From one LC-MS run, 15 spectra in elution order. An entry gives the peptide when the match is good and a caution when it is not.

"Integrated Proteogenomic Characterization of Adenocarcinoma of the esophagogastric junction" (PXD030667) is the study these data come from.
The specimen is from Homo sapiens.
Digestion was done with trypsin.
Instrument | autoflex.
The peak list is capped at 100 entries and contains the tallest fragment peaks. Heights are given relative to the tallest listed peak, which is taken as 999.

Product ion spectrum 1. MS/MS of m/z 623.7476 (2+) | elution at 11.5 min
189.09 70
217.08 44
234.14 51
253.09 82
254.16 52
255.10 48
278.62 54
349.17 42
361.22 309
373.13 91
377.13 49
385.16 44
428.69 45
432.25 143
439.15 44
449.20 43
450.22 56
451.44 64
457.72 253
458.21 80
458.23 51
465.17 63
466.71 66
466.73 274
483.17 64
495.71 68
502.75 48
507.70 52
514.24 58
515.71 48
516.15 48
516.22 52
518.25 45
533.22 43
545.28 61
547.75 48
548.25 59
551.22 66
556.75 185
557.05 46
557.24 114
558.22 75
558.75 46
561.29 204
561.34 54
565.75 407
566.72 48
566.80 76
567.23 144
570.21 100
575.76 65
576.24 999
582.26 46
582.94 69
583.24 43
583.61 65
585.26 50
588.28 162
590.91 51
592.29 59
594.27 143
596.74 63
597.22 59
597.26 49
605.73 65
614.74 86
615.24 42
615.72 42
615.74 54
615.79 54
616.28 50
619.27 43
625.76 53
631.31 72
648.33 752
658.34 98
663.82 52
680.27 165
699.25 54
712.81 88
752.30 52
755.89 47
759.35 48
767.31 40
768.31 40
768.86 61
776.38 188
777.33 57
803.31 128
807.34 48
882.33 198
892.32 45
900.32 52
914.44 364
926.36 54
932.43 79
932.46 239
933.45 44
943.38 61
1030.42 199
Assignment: SESS[+79.9663]QSEASVR (85%); SES[+79.9663]SQSEASVR (15%)
Ions assigned for the leading candidate: y6 (648.33) | y3 (361.22) | y9-98^2+ (466.73) | y9-98 (932.46) | y5 (561.29) | y9 (1030.42) | y7 (776.38) | y4 (432.25) | b4-98 (373.13) | precursor-18^2+ (614.74) | y6-17 (631.31) | y8 (943.38) | y8-17 (926.36) | precursor-17^2+ 13C (615.74) | y9^2+ (515.71) | y7-17 (759.35) | b2 (217.08) | precursor-17^2+ (615.24)

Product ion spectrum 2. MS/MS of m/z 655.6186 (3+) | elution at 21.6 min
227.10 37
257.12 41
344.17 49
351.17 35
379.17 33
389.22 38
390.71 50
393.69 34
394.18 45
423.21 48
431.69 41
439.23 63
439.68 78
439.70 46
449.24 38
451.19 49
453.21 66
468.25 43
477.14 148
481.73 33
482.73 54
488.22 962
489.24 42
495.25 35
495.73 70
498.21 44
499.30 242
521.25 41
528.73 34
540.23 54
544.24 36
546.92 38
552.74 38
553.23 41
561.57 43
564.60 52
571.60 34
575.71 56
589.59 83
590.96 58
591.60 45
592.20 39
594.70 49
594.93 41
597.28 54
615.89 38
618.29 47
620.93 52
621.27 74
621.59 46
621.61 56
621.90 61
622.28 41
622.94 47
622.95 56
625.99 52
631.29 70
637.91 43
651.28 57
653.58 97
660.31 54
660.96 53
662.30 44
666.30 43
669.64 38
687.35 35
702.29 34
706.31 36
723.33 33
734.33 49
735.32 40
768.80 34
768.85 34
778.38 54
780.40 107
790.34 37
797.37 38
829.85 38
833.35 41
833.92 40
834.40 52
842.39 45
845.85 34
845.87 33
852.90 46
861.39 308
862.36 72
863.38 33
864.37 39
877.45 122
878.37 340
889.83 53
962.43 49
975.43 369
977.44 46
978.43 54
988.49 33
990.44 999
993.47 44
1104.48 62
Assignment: unassigned

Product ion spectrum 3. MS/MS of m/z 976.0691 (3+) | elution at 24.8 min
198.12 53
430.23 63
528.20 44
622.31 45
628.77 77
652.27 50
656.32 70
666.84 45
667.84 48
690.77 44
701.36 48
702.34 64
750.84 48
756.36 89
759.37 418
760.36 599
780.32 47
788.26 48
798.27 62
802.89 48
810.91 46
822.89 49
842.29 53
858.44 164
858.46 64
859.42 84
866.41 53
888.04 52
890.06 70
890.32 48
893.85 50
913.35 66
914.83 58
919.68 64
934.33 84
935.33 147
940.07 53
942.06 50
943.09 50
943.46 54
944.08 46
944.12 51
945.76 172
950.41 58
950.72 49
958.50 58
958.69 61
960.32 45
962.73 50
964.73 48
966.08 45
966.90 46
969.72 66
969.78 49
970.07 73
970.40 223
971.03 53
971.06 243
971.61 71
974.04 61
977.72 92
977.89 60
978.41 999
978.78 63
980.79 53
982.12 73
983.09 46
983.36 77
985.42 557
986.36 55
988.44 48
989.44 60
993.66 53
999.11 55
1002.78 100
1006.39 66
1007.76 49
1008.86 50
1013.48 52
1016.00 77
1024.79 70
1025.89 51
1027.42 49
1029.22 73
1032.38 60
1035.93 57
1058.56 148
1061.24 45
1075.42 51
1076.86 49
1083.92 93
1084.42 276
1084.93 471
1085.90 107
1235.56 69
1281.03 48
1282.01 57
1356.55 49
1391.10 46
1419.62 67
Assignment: S[+79.9663]PS[+79.9663]PGPNHTSNSSNASNATVVPQNSSAR isolated at M+1 (20%); S[+79.9663]PSPGPNHTS[+79.9663]NSSNASNATVVPQNSSAR isolated at M+1 (5%); S[+79.9663]PSPGPNHTSNSS[+79.9663]NASNATVVPQNSSAR isolated at M+1 (5%)
Ions assigned for the leading candidate: b21^2+ 13C2 (1084.93) | y7 (759.37) | b21^2+ 13C (1084.42) | y8 (858.44) | y10 (1058.56) | b21^2+ (1083.92) | b18^2+ (934.33) | precursor-17^3+ (970.07) | precursor-18^3+ (969.72) | b15^2+ (798.27) | b21-17^2+ (1075.42) | precursor-98^3+ (943.09) | y14^2+ (701.36) | y12^2+ (622.31)

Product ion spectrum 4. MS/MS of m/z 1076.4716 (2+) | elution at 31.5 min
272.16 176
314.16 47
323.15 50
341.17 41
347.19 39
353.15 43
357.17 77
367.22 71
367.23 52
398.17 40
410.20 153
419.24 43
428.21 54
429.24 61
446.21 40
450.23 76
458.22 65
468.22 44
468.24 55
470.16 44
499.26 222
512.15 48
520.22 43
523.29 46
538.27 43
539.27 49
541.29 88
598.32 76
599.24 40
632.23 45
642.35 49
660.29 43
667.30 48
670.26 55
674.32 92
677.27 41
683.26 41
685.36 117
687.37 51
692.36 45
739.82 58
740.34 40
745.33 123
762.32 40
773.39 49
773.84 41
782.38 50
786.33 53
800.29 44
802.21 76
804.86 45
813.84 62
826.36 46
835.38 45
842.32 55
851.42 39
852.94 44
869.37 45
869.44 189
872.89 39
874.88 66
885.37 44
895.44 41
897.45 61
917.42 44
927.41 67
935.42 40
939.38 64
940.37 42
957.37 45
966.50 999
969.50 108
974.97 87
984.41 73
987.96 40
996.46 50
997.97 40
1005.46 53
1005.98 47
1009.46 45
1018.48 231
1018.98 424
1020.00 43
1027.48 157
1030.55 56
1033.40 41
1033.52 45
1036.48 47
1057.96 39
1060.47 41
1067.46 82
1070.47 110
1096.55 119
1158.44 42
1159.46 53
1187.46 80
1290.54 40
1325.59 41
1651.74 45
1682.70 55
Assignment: ALSLSS[+79.9663]TSDDEPPSSVSHGAK (40%); ALSLSSTS[+79.9663]DDEPPSSVSHGAK (30%); ALSLS[+79.9663]STSDDEPPSSVSHGAK (20%); ALSLSST[+79.9663]SDDEPPSSVSHGAK (15%)
Ions assigned for the leading candidate: y10 (966.50) | y5 (499.26) | y9 (869.44) | b3 (272.16) | precursor-98^2+ (1027.48) | y7 (685.36) | b6-98 (541.29) | precursor-18^2+ (1067.46) | y6 (598.32) | y19^2+ (984.41) | internal PSSVS (458.22) | internal PPSSV (468.24) | b4-18 (367.23) | b7-98 (642.35) | y11-18^2+ (539.27) | y13 (1325.59) | y19-98^2+ (935.42) | y9-18 (851.42)

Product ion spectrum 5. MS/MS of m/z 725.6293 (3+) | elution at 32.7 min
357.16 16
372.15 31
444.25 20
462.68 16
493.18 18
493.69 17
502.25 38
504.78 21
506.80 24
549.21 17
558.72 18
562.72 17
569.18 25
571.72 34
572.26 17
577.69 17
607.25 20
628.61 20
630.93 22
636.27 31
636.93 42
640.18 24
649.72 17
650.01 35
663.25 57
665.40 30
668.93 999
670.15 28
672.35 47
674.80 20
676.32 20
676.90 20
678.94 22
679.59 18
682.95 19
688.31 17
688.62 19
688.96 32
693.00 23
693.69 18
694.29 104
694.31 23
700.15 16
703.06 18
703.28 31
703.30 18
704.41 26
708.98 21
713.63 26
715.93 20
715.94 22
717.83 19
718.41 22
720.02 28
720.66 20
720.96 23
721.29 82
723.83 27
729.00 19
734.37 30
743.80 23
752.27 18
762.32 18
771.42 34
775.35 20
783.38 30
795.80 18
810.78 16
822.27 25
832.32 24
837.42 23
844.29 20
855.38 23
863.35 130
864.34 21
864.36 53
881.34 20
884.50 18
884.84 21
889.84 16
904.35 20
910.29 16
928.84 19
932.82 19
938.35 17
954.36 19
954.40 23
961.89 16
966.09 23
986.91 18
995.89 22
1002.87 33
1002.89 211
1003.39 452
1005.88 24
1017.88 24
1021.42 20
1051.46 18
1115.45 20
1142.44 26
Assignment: GIPDENFEDHSAPPS[+79.9663]PEEK (35%)
Ions assigned: y17^3+ (668.93) | y9-18 (1003.39) | y17^2+ (1002.89) | y7 (863.35) | y4 (502.25) | y14^2+ (832.32) | b18-18^2+ (1005.88) | y9 (1021.42) | y16^2+ (954.36)

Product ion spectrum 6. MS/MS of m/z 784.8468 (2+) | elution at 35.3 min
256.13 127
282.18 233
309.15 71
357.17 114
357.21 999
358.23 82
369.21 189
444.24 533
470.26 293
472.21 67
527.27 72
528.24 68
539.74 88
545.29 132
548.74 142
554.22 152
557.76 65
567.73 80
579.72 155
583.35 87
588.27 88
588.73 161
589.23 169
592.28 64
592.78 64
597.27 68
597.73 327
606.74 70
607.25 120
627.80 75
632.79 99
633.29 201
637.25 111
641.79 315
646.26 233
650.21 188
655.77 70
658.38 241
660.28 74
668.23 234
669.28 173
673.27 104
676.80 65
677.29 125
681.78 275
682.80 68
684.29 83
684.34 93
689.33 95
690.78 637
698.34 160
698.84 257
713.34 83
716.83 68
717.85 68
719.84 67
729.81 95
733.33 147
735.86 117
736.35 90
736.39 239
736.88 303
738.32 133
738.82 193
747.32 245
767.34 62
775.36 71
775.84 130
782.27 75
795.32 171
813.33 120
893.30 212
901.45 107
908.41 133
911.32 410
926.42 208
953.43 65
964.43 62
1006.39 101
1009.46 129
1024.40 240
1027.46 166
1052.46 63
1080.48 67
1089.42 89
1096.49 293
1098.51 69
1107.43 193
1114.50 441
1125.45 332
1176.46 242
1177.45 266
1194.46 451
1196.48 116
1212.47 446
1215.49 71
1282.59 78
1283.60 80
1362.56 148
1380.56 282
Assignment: EKS[+79.9663]QDGGELTSPALG (99%)
Ions assigned: y4 (357.21) | b13^2+ (690.78) | y5 (444.24) | b11-18 (1194.46) | b11 (1212.47) | b11-98 (1114.50) | b8 (911.32) | b10 (1125.45) | b11-18^2+ (597.73) | b13-98^2+ (641.79) | b13 (1380.56) | b13-18^2+ (681.78) | b14-98^2+ 13C (698.84) | b14^2+ (747.32) | y7 (658.38) | b9 (1024.40) | b5 (668.23) | b12-18^2+ (646.26) | internal PAL (282.18) | b8-18 (893.30) | b9-98 (926.42) | b14-17^2+ (738.82) | b10-18 (1107.43) | b5-18 (650.21) | b10-98 (1027.46) | b14-98^2+ (698.34) | b10-18^2+ (554.22) | b13-18 (1362.56) | b14-18^2+ (738.32) | y6 (545.29) | precursor-18^2+ (775.84) | internal SPA (256.13) | b8-98 (813.33) | precursor-98^2+ (735.86) | internal GGEL (357.17) | y10 (901.45) | b9-18 (1006.39) | b7-98 (684.29) | b13-98 13C (1283.60) | b13-98 (1282.59) | b7 (782.27) | b11^2+ (606.74) | b11-98^2+ (557.76)

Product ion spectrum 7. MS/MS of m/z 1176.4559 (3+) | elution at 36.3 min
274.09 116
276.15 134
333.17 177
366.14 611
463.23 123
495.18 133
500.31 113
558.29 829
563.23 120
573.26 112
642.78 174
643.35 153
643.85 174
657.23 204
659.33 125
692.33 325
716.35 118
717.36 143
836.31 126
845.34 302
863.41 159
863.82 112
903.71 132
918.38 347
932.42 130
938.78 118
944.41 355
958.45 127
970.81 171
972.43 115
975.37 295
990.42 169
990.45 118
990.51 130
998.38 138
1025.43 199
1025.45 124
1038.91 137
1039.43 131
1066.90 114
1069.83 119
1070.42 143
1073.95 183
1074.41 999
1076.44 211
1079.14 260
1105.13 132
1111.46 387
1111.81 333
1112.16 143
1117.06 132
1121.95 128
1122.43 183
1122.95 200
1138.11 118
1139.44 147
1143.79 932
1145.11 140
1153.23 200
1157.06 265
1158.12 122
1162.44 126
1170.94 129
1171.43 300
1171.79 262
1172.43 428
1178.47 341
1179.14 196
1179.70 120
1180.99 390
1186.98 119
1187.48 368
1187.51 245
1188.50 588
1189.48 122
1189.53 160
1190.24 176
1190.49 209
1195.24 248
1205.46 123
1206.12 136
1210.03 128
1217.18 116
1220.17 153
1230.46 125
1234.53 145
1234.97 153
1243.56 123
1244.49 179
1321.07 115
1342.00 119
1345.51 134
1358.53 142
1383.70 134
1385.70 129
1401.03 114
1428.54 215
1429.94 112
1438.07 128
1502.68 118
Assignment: REESPMDVDQPS[+79.9663]PSAQDTQS[+79.9663]IAS[+79.9663]DGTPQGEK (65%); REESPMDVDQPS[+79.9663]PSAQDT[+79.9663]QSIAS[+79.9663]DGTPQGEK (10%); REESPMDVDQPSPS[+79.9663]AQDTQS[+79.9663]IAS[+79.9663]DGTPQGEK (5%)
Ions assigned for the leading candidate: precursor-98^3+ (1143.79) | y5 (558.29) | b21-98^2+ (1180.99) | b8 (944.41) | b7 (845.34) | b17^2+ (975.37) | b10 (1187.51) | y3 (333.17) | b11^2+ (642.78) | y22^2+ (1234.97) | y9 (998.38) | y19^2+ (1038.91) | y2 (276.15) | y21^2+ (1170.94) | y21-98^2+ (1121.95) | y21-17^2+ (1162.44) | y6 (659.33) | y24^2+ (1342.00) | y7 (716.35)

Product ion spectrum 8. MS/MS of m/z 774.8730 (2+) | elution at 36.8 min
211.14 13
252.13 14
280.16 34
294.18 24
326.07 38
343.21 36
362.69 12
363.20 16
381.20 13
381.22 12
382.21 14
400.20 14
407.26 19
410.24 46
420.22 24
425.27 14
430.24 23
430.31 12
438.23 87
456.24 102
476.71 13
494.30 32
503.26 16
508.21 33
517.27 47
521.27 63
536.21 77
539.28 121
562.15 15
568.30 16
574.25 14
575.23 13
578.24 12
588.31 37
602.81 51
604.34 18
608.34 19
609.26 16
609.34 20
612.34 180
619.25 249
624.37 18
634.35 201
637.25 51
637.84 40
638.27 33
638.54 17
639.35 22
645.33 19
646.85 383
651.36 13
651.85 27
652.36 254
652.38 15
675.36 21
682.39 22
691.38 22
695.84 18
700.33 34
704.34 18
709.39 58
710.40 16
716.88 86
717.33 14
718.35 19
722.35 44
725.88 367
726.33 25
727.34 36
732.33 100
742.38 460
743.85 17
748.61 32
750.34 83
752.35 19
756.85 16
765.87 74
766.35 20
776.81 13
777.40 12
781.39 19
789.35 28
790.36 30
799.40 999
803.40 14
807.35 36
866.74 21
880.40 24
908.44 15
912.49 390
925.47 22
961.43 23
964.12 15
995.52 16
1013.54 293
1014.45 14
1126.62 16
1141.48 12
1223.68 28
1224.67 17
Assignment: TGS[+79.9663]PLTIGPGASSPAR (99%)
Ions assigned: y9 (799.40) | y8 (742.38) | y10 (912.49) | y14-98^2+ (646.85) | precursor-98^2+ (725.88) | y11 (1013.54) | b7-98 (652.36) | b6-18 (619.25) | y13^2+ (612.34) | b6-98 (539.28) | b7-18 (732.33) | b5-98 (438.23) | b7 (750.34) | b5 (536.21) | precursor-18^2+ (765.87) | b8-98 (709.39) | b6 (637.25) | y5 (517.27) | a7 (722.35) | b3 (326.07) | y6 (588.31) | b8 (807.35) | y3 (343.21) | a5 (508.21) | b8-18 (789.35) | y13 (1223.68) | y4 (430.24) | b10 (961.43) | y15-98^2+ (675.36) | precursor-17^2+ (766.35) | y9-18 (781.39) | y7 (645.33) | y14^2+ (695.84) | y11-18 (995.52) | y12 (1126.62) | y9^2+ (400.20) | internal PLTI (425.27) | b11-18 (1014.45) | internal PL (211.14) | y8-18^2+ (362.69)

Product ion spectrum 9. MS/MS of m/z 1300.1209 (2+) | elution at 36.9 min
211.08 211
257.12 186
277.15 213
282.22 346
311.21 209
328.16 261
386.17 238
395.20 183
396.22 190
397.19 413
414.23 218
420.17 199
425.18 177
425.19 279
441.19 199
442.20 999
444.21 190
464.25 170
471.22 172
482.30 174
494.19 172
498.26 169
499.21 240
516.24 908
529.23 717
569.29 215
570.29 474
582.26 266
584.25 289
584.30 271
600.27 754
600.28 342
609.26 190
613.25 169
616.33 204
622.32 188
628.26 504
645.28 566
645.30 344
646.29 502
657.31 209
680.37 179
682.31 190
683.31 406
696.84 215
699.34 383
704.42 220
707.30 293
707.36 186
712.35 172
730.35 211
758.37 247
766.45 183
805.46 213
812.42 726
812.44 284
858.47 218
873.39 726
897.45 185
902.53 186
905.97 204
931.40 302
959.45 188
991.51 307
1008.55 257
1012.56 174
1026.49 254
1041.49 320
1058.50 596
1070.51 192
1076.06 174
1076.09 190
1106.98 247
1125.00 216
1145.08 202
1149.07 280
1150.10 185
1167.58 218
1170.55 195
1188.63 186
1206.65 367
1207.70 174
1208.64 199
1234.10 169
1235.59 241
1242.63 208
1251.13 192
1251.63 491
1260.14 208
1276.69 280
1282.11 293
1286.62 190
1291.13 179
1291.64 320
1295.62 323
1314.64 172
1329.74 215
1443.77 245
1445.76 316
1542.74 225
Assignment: STAQQELDGKPAS[+79.9663]PTPVIVASHTAN (98%)
Ions assigned: y4 (442.20) | b5 (516.24) | y6 (600.27) | y8 (812.42) | b8 (873.39) | y5 (529.23) | b10 (1058.50) | b6 (645.28) | b6-17 (628.26) | precursor-98^2+ 13C (1251.63) | y7 (699.34) | y12 (1206.65) | b13-98 (1295.62) | b10-17 (1041.49) | precursor-18^2+ 13C (1291.64) | y10-17 (991.51) | y6-18 (582.26) | internal AQQ (328.16) | y10 (1008.55) | b7 (758.37) | y15-98 (1443.77) | b5-17 (499.21) | internal QQE (386.17) | internal LDGK (414.23) | b14-98^2+ (696.84) | y22^2+ (1170.55) | b21-18^2+ (1070.51) | precursor-98^2+ (1251.13) | y7-17 (682.31) | y12-18 (1188.63) | internal VASH (395.20) | precursor-18^2+ (1291.13) | y4-17 (425.18) | b24^2+ (1234.10)

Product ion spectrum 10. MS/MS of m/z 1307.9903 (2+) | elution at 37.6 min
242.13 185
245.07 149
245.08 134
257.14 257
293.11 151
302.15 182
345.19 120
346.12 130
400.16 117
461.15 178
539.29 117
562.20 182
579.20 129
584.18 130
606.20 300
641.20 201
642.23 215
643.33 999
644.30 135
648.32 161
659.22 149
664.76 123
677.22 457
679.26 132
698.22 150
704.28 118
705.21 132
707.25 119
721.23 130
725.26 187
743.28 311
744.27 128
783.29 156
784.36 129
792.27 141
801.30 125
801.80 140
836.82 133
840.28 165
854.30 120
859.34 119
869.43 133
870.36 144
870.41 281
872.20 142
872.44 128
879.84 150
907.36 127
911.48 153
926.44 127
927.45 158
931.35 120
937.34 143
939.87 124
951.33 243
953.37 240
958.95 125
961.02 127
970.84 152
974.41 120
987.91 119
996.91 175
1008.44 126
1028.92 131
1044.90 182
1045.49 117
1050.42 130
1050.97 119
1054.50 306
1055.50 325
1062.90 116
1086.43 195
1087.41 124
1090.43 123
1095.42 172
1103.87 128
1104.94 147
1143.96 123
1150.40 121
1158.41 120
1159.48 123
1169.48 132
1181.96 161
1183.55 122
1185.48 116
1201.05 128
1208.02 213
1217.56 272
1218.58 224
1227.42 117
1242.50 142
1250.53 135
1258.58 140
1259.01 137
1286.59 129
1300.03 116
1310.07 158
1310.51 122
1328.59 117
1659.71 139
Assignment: GLMAGGRPEGQYS[+79.9663]EDEDTDTDEY (85%); GLMAGGRPEGQYSEDEDT[+79.9663]DTDEY (10%)
Ions assigned for the leading candidate: b7 (643.33) | b11 13C (1055.50) | y6 (743.28) | b11 (1054.50) | b12 (1217.56) | y5 (642.23) | b20-18^2+ (1086.43) | y6-18 (725.26) | b3 (302.15) | b19^2+ (1044.90) | internal DEDT (461.15) | b20^2+ (1095.42) | y7-18 (840.28) | y2-18 (293.11) | b16-18^2+ (870.36) | b16-98 (1659.71) | precursor-98^2+ (1259.01) | b9 (869.43) | internal EDT (346.12) | b13-98 (1286.59) | b10 (926.44)

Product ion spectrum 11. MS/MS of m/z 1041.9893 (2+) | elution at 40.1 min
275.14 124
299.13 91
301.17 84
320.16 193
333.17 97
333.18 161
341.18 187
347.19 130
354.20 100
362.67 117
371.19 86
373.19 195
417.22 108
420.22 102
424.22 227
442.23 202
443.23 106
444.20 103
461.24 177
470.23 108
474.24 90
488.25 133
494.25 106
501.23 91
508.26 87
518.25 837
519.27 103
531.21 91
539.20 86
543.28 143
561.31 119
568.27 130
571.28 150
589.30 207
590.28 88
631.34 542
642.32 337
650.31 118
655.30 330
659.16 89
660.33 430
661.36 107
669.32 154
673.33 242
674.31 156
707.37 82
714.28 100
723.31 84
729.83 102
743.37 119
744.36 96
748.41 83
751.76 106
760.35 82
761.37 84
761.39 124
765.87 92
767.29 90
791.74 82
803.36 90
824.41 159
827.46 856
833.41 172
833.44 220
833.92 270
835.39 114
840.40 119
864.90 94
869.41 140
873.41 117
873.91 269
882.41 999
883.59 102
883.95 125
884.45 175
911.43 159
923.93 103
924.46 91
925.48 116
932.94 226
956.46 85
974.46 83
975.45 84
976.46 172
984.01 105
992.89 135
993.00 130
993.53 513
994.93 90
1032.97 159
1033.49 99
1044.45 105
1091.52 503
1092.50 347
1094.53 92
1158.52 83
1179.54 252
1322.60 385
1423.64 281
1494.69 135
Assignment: AFTPATATGSSPS[+79.9663]PVLGQGEK (99%)
Ions assigned: y18^2+ (882.41) | y8 (827.46) | y5 (518.25) | y6 (631.34) | y10-98 (993.53) | y10 (1091.52) | b7 (660.33) | y13 (1322.60) | b7-18 (642.32) | y14 (1423.64) | y18-17^2+ (873.91) | y19^2+ (932.94) | y18-98^2+ (833.44) | b6 (589.30) | internal PATAT (442.23) | b3 (320.16) | internal PATA (341.18) | y4 (461.24) | y19-98^2+ 13C (884.45) | y9-18 (976.46) | y3 (333.18) | precursor-18^2+ (1032.97) | b6-18 (571.28) | y15 (1494.69) | b5 (488.25) | precursor-98^2+ (993.00) | y19-98^2+ (883.95) | b8 (761.39) | b8-18 (743.37) | y18-18^2+ (873.41) | b5-18 (470.23) | b4 (417.22) | y4-18 (443.23) | y4-17 (444.20) | y19-18^2+ (923.93) | precursor-17^2+ (1033.49) | y5-17 (501.23) | b11-18 (974.46) | b13-98 (1158.52)

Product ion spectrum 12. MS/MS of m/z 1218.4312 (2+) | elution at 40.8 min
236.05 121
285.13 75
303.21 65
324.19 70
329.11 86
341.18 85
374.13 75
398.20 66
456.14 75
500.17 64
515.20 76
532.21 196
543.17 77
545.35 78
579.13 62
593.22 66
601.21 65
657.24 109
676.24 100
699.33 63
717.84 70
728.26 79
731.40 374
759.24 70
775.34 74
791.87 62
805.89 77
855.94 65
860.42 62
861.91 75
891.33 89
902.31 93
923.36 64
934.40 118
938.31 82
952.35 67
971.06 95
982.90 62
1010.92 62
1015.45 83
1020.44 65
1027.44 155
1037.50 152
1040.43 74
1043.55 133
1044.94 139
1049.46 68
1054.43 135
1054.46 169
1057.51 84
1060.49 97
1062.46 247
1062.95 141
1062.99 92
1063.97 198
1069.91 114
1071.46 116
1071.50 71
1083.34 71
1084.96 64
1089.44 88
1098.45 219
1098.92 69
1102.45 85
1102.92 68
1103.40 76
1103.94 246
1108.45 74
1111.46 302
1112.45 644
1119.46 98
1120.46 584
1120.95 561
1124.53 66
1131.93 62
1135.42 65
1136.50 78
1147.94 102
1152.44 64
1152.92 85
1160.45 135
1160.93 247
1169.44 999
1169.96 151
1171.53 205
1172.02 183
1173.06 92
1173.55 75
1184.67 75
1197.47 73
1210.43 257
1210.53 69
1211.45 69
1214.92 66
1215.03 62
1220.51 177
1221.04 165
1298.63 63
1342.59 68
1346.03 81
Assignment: DSGNWDTS[+79.9663]GS[+79.9663]ELS[+79.9663]EGELEKR (15%); DSGNWDT[+79.9663]SGS[+79.9663]ELS[+79.9663]EGELEKR (15%); DSGNWDT[+79.9663]S[+79.9663]GSELS[+79.9663]EGELEKR (5%)
Ions assigned for the leading candidate: precursor-98^2+ (1169.44) | y6 (731.40) | y19^2+ (1160.93) | y8 (1027.44) | b6-18 (657.24) | b9-98 (902.31) | y4 (545.35) | b5-17 (543.17) | b4 (374.13) | b7-17 (759.24) | y2 (303.21) | y16-98^2+ (982.90)

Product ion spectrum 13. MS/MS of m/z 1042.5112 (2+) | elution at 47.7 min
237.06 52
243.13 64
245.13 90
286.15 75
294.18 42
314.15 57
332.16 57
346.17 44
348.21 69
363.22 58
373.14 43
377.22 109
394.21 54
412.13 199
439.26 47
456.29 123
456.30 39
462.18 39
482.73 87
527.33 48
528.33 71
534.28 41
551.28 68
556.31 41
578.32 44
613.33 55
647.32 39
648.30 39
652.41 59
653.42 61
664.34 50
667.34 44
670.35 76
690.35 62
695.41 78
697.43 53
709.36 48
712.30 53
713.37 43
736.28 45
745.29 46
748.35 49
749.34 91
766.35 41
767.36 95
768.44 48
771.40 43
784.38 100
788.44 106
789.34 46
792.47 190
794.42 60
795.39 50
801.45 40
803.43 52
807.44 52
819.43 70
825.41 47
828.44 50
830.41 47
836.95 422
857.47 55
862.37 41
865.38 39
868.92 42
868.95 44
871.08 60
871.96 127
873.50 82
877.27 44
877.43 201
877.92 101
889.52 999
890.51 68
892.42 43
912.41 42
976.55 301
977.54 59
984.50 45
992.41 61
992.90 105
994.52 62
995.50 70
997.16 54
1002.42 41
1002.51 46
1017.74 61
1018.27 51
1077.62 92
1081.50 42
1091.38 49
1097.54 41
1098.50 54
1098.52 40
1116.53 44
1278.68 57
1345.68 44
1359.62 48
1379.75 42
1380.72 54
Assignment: PFS[+79.9663]PPVTSNTSPPPAAPLAR (99%)
Ions assigned: y9 (889.52) | y17^2+ (836.95) | y10 (976.55) | b3 (412.13) | y8 (792.47) | y4 (456.29) | y16^2+ (788.44) | y11 (1077.62) | b2 (245.13) | y7 (695.41) | b3-98 (314.15) | y13 (1278.68) | b8-98 (795.39) | y17-17^2+ (828.44) | y5 (527.33) | y4-17 (439.26) | y14 (1379.75) | internal PPV (294.18) | b11-98 (1097.54)

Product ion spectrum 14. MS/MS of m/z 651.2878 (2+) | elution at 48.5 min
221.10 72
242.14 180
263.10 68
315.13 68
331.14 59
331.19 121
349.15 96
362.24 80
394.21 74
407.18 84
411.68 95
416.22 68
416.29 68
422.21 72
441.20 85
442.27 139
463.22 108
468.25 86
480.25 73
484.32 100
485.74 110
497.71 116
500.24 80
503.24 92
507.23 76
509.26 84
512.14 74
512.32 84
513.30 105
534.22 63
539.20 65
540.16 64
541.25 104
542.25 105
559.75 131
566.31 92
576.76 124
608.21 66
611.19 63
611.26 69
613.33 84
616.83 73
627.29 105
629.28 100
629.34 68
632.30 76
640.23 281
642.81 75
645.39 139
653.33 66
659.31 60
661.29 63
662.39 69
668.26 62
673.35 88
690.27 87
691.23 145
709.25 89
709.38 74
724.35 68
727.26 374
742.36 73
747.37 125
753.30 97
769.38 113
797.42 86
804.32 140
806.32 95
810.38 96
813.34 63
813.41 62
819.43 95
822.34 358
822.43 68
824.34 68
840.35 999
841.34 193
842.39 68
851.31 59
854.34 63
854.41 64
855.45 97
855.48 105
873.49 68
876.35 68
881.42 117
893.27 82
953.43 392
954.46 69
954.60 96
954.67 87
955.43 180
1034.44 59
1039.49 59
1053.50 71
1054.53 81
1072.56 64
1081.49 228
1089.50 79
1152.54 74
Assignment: KNS[+79.9663]ETSILQAM (90%); KNSET[+79.9663]SILQAM (10%)
Ions assigned for the leading candidate: b7 (840.35) | b8 (953.43) | b6 (727.26) | b7-18 (822.34) | b5 (640.23) | b9 (1081.49) | internal SILQ (442.27) | b10^2+ (576.76) | b5-98 (542.25) | b9^2+ (541.25) | b6-98 (629.28) | b8-98 (855.45) | b7-18^2+ (411.68) | b6-18 (709.25) | b4-98 (441.20) | b10-98 (1054.53) | internal NS[+79.9663]ET (512.14) | b10 (1152.54) | b7-98 (742.36) | y2 (221.10) | a9 (1053.50)

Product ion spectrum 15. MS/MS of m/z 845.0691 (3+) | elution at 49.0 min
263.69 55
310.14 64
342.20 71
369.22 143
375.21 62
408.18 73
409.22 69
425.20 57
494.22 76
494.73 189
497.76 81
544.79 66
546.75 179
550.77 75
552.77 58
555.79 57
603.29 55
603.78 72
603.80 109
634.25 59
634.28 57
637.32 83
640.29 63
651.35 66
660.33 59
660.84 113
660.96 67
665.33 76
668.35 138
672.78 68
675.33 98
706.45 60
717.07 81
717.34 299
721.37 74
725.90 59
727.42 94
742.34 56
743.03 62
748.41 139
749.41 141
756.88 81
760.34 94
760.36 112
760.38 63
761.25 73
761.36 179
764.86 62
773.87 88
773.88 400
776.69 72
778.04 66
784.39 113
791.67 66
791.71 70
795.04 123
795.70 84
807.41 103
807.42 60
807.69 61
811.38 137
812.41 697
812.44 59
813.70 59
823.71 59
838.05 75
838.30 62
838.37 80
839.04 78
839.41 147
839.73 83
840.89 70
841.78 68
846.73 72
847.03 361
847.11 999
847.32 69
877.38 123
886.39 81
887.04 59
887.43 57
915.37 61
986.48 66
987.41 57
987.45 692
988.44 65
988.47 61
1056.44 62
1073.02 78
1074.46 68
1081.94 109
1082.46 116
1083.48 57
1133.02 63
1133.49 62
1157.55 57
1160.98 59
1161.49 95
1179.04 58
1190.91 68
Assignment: IKS[+79.9663]HNDFVAILDLPEGEHQYK (70%)
Ions assigned: precursor-98^3+ (812.41) | y8 (987.45) | b13^2+ (773.88) | b12^2+ (717.34) | b9^2+ (546.75) | y6 (761.36) | b12-98^2+ (668.35) | y13^2+ (756.88) | b9-98^2+ (497.76) | y9^2+ (550.77) | y12^2+ (721.37) | internal ILD (342.20) | b9-18 (1074.46) | b10^2+ (603.29)